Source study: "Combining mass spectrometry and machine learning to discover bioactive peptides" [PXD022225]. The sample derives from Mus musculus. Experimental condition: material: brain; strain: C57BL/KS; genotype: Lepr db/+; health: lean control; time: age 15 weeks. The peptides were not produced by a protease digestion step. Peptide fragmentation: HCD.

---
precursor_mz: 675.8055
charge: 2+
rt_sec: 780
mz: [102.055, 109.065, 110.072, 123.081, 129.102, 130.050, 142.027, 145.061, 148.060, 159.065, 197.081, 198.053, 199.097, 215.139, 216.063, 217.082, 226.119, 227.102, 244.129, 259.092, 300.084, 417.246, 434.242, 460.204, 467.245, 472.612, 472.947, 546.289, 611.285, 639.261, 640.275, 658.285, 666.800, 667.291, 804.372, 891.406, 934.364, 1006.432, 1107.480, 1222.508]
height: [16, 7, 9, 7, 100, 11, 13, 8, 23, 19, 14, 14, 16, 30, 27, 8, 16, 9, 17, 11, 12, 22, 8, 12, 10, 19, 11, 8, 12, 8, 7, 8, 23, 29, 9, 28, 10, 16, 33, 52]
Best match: KDTDSEEEIRE
Probability: 0.99
Modified residues: none
Chemical formula: C53H87N15O26
Theoretical neutral mass: 1349.5947 Da
Mass error: +1.3 ppm
Matched intensity: 50%
Neutral mass: 1349.596 Da
Peak annotations:
102.055  Imm-E
130.050  y(1)-H2O
148.060  y(1)
217.082  int(DT)
226.119  b(2)-H2O
227.102  b(2)-NH3
244.129  b(2)
259.092  int(EE)
417.246  y(3)
460.204  b(4)
546.289  y(4)
666.800  p-H2O^2
667.291  p-NH3^2
804.372  y(6)
891.406  y(7)
934.364  b(8)
1006.432  y(8)
1107.480  y(9)
1222.508  y(10)